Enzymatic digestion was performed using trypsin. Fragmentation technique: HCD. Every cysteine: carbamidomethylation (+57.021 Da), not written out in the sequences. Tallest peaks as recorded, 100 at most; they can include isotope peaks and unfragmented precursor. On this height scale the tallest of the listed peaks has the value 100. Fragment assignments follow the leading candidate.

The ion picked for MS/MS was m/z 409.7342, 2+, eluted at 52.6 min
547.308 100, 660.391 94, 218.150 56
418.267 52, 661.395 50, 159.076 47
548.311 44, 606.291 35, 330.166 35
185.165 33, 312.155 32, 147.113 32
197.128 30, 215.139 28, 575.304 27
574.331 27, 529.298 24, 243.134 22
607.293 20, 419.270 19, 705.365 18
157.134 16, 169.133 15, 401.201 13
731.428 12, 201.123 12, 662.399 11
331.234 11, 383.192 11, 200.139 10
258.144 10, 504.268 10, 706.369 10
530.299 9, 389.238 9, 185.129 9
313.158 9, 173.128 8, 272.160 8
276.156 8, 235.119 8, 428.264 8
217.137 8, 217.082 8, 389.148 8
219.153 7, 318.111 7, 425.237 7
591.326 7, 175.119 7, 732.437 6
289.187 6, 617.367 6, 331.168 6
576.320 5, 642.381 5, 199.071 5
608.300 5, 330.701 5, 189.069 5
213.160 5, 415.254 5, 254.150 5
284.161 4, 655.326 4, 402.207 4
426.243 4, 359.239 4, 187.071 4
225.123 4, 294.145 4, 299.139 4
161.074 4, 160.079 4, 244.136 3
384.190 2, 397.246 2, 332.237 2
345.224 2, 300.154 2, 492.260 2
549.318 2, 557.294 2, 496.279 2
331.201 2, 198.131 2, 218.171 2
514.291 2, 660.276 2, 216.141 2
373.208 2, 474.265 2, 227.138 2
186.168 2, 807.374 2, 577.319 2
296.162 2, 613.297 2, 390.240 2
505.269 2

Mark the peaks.
m/z 547.308: y5
m/z 660.391: y6
m/z 218.150: y2
m/z 418.267: y4
m/z 661.395: y6 iso1
m/z 159.076: b2
m/z 548.311: y5 iso1
m/z 330.166: int IES
m/z 312.155: int IES-H2O
m/z 147.113: y1
m/z 215.139: int IE-CO
m/z 529.298: y5-H2O
m/z 243.134: int IE
m/z 419.270: y4 iso1
m/z 157.134: int AI-CO
m/z 401.201: b4
m/z 731.428: y7
m/z 201.123: y2-NH3
m/z 662.399: y6 iso2
m/z 331.234: y3
m/z 383.192: b4-H2O
m/z 200.139: y2-H2O
m/z 530.299: y5-H2O iso1
m/z 185.129: int AI
m/z 313.158: int IES-H2O iso1
m/z 272.160: b3
m/z 217.082: int ES
m/z 219.153: y2 iso1
m/z 732.437: y7 iso1
m/z 331.168: int IES iso1
m/z 642.381: y6-H2O
m/z 199.071: int ES-H2O
m/z 330.701: y6++
m/z 254.150: b3-H2O
m/z 402.207: b4 iso1
m/z 225.123: int IE-H2O
m/z 160.079: b2 iso1
m/z 244.136: int IE iso1
m/z 332.237: y3 iso1
m/z 549.318: y5 iso2
m/z 331.201: y6++ iso1
m/z 216.141: int IE-CO iso1
m/z 373.208: a4

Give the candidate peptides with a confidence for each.
SAIESIAK
Confidence: 0.99
Close rivals: -

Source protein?
Protein translocase subunit SecY (secY, A0A150WFT2, Bdellovibrio bacteriovorus), residues 2 to 9.

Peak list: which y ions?
y1, y2, y3, y4, y5, y6 and y7.